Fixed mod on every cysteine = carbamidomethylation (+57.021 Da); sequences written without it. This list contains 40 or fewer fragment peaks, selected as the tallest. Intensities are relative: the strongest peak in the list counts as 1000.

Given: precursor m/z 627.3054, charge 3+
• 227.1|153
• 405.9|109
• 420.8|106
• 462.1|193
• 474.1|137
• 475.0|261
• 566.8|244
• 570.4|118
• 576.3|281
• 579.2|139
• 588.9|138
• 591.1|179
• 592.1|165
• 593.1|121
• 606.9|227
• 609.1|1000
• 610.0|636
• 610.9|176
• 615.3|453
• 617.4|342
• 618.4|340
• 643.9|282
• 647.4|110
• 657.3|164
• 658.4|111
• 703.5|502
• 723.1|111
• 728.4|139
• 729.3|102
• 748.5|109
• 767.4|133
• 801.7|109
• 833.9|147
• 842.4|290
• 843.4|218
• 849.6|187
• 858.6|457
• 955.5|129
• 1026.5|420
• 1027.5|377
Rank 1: FTAEDVAAAAGGATATGASLQ
Confidence: uncertain
Precursor neutral mass: 1878.894 Da
Peak assignments: {"576.3": "y(6)+", "647.4": "y(7)+", "748.5": "y(8)+", "474.1": "b(10)++", "566.8": "b(13)++", "617.4": "b(14)++", "703.5": "b(16)++", "767.4": "b(18)++", "643.9": "b(15)-H2O++", "723.1": "b(17)-H2O++", "858.6": "b(20)-H2O++"}

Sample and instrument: The digestion used trypsin. Fragmentation was carried out by CID. MS2 resolution: low (0.5 m/z tolerance).